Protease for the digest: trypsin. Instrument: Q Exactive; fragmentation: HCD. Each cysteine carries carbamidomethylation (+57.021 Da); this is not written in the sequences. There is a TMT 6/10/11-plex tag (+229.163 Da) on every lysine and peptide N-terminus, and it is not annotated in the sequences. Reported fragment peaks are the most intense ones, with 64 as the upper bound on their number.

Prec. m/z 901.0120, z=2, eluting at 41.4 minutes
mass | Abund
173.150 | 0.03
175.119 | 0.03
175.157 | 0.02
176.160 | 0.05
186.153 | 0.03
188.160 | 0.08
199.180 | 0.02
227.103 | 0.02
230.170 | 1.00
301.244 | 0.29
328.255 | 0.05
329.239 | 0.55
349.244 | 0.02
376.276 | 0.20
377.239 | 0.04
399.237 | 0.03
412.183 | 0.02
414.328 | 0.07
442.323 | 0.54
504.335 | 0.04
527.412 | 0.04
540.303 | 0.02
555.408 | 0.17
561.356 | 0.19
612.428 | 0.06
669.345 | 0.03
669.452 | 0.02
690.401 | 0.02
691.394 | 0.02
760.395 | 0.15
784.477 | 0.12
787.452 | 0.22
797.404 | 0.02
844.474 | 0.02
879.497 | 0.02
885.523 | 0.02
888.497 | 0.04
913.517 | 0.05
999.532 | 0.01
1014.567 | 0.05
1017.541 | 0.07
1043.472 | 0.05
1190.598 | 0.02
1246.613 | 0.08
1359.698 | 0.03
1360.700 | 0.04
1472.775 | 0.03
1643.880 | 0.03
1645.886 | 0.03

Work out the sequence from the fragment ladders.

Precursor m/z 901.0120, charge 2+, neutral mass 1800.009 Da.

y ions, from the C-terminus, starting at water plus a proton (19.018):
y1 376.276: +357.258 = K(+229.16)
y2 504.335: +128.059 = Q
y3 561.356: +57.021 = G
y4 690.401: +129.045 = E
y5 787.452: +97.051 = P
y6 888.497: +101.045 = T
y7 1017.541: +129.044 = E
y ion 1246.613: +229.072 = possibly D + N
y ion 1359.698: +113.085 = L/I
y ion 1472.775: +113.077 = L/I
Delta (MH+ - last y): 328.24 = V with the terminal +229.16

We read the b series from the N-terminus, starting from a proton (1.007):
b1 329.239: +328.232 = V with the terminal +229.16
b2 442.323: +113.084 = L/I
b3 555.408: +113.085 = L/I
b4 612.428: +57.020 = G
b5 669.452: +57.024 = G
b6 784.477: +115.025 = D
b7 913.517: +129.040 = E
b8 1014.567: +101.050 = T

Record: peptide VLIGGDETPEGQK, matched; mass 1800.003 Da, calculated. The ladders do not distinguish L from I.

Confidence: 99%
Interpreted peaks:
| m/z | ion |
|---|---|
| 230.170 | tag ion |
| 329.239 | b1 |
| 442.323 | b2 |
| 301.244 | a1 |
| 787.452 | y5 |
| 376.276 | y1 |
| 561.356 | y3 |
| 555.408 | b3 |
| 784.477 | b6 |
| 1246.613 | y10 |
| 414.328 | a2 |
| 1017.541 | y7 |
| 612.428 | b4 |
| 913.517 | b7 |
| 1014.567 | b8 |
| 888.497 | y6 |
| 504.335 | y2 |
| 527.412 | a3 |
| 1360.700 | y11 iso1 |
| 1472.775 | y12 |
| 1359.698 | y11 |
| 885.523 | a7 |
| 690.401 | y4 |
| 669.452 | b5 |
| 227.103 | int. PE |
| 412.183 | int. PEGQ |
| 999.532 | y7-H2O |